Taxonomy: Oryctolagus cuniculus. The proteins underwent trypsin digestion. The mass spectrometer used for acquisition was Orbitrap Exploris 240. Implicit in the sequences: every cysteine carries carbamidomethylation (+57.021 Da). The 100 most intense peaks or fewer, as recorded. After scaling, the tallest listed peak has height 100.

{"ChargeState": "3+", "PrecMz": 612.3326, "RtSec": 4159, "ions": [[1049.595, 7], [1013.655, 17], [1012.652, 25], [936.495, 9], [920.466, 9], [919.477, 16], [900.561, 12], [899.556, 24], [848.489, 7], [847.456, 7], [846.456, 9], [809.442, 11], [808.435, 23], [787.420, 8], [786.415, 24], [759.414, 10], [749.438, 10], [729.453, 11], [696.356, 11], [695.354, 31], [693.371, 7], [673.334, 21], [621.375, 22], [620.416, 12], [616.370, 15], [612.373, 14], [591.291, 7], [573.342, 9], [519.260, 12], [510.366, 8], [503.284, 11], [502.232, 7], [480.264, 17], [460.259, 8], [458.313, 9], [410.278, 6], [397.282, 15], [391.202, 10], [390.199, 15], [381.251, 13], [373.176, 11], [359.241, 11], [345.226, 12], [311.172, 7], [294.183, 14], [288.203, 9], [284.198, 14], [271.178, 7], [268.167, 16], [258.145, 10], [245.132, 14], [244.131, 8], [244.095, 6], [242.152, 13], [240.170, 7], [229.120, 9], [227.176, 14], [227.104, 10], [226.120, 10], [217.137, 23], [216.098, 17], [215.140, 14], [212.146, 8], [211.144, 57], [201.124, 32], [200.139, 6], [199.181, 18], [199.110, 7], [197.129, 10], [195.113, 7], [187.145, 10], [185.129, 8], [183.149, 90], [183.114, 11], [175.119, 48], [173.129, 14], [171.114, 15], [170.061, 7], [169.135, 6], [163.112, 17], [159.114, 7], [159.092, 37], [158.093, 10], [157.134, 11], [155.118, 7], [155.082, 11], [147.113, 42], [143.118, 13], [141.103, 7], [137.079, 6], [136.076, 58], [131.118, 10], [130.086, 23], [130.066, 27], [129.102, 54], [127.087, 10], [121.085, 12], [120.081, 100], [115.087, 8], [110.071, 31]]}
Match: DKFQPGILQLSQWFK
Reliability: secure
Modified residues: none
Theoretical neutral mass: 1833.9778 Da
Share of listed intensity explained: 34%
Bond coverage: 10 of 14
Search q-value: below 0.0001
Protein: Prostaglandin reductase 2 (PTGR2, G1SRP8)
Location: 294-308
Organism: Oryctolagus cuniculus
Interpreted peaks: 120.08 immonium F, 121.09 immonium F isotope, 129.10 y1-H2O, 130.09 y1-NH3, 147.11 y1, 159.09 immonium W, 226.12 b2-H2O, 227.10 b2-NH3, 244.13 b2, 268.17 internal PGI, 284.20 internal GIL, 294.18 y2, 381.25 internal PGIL, 480.26 y3, 502.23 b4-NH3, 519.26 b4, 591.29 y4-NH3, 673.33 b6, 695.35 y5, 696.36 y5 isotope, 786.42 b7, 787.42 b7 isotope, 808.44 y6, 809.44 y6 isotope, 919.48 y7-NH3, 936.50 y7, 1049.60 y8